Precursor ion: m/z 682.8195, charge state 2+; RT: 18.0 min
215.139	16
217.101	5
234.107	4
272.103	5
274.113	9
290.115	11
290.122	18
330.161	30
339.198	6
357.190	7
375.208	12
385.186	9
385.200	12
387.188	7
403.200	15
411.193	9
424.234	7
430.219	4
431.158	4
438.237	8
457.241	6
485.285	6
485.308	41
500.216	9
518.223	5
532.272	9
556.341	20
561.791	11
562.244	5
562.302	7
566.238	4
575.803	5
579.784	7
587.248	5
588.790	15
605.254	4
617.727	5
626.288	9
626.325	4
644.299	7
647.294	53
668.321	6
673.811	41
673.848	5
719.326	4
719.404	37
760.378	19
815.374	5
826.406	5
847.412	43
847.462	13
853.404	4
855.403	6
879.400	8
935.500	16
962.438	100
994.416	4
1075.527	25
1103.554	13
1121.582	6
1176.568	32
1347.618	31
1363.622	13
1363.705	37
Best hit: GMTIDSLDDLER
Confidence in the match: 0.99
Not ruled out: none
Formula: C55H93N15O23S | Matched intensity: 50% | Taxon: Saccharomyces cerevisiae | Order not fixed by the main ion series: G1-M2, D9-R12
Fragment matches: 215.14 [TI internal], 272.10 [b3-H2O], 290.12 [b3], 330.16 [TID internal], 385.19 [b4-H2O], 403.20 [b4], 500.22 [b5-H2O], 518.22 [b5], 532.27 [y4], 579.78 [y10-H2O++], 587.25 [b6-H2O], 588.79 [y10++], 605.25 [b6], 647.29 [y5], 673.81 [prec-H2O++], 760.38 [y6], 847.41 [y7], 962.44 [y8], 1075.53 [y9], 1176.57 [y10]

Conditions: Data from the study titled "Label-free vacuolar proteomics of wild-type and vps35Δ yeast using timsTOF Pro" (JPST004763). Organism: Saccharomyces cerevisiae. Sample details: strain: BY4741; material: isolated vacuoles; genotype: vps35 deletion; time: stationary phase. The protein sample was treated with trypsin for digestion. Instrument: timsTOF Pro.